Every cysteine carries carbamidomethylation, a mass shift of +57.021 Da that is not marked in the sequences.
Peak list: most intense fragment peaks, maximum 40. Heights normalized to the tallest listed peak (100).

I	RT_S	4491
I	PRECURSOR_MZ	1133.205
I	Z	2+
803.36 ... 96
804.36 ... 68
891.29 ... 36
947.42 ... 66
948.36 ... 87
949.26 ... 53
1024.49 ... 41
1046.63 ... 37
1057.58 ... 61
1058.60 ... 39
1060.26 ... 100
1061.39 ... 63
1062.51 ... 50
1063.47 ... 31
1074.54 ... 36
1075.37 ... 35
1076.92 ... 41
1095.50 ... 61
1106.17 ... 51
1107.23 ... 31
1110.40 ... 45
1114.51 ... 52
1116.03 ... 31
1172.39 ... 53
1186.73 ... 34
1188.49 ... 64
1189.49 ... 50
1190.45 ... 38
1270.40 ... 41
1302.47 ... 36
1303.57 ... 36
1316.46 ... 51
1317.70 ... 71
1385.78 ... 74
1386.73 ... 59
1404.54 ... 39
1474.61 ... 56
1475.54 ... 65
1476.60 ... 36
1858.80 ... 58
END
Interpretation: no peptide assigned
Precursor neutral mass: 2264.395 Da

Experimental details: The proteins were cleaved with trypsin. Fragmentation technique: CID. Fragment tolerance: 0.5 m/z.